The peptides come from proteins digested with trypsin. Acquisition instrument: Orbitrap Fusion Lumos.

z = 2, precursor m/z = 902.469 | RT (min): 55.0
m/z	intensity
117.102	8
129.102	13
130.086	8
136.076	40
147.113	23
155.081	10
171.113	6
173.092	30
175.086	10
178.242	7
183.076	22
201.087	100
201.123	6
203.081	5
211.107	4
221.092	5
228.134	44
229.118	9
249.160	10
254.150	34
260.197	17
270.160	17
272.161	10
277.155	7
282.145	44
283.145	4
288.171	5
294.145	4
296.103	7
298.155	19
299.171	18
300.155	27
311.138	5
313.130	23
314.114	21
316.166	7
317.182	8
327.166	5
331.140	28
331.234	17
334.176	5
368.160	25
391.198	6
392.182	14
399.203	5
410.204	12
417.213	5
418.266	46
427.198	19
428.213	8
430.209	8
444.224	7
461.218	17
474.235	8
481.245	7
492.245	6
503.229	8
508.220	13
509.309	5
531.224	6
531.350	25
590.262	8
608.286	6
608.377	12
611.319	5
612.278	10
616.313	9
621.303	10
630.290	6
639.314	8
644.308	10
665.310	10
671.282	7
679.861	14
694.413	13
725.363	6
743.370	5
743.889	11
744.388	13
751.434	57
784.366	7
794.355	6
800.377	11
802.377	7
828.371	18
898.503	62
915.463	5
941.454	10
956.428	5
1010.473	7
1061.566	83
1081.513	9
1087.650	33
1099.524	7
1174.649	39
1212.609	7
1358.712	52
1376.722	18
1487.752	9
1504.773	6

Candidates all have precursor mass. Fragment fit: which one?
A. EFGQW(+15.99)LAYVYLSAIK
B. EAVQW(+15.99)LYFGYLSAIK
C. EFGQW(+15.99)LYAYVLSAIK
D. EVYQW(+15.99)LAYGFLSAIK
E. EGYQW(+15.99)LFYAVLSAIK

B, which is EAVQW(+15.99)LYFGYLSAIK. Matches (b and y ions) = 6 for A, 17 for B, 5 for C, 8 for D and 5 for E.

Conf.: strong
Fragment annotation:
m/z 147.113: y1
m/z 260.197: y2
m/z 331.234: y3
m/z 418.266: y4
m/z 531.350: y5
m/z 694.413: y6
m/z 751.434: y7
m/z 898.503: y8
m/z 1061.566: y9
m/z 1174.649: y10
m/z 1376.722: y11
m/z 1504.773: y12
m/z 201.087: b2
m/z 300.155: b3
m/z 428.213: b4
m/z 630.290: b5
m/z 743.370: b6
m/z 129.102: y1-H2O
m/z 130.086: y1-NH3
m/z 1358.712: y11-H2O
m/z 679.861: y11-H2O^2+
m/z 1487.752: y12-NH3
m/z 743.889: y12-H2O^2+
m/z 744.388: y12-NH3^2+
m/z 183.076: b2-H2O
m/z 282.145: b3-H2O
m/z 410.204: b4-H2O
m/z 612.278: b5-H2O
m/z 725.363: b6-H2O
m/z 173.092: a2
m/z 272.161: a3
m/z 171.113: int(AV)
m/z 201.123: int(LS)
m/z 221.092: int(GY)
m/z 228.134: int(VQ)
m/z 249.160: int(LY-CO)
m/z 277.155: int(LY)
m/z 283.145: int(YF-CO)
m/z 288.171: int(W(+15.99)L-CO)
m/z 299.171: int(AVQ)
m/z 311.138: int(YF)
m/z 316.166: int(W(+15.99)L)
m/z 331.140: int(QW(+15.99))
m/z 334.176: int(GYL)
m/z 368.160: int(YFG)
m/z 430.209: int(VQW(+15.99))
m/z 444.224: int(QW(+15.99)L)
m/z 481.245: int(LYFG)
m/z 531.224: int(YFGY)
m/z 136.076: immonium Y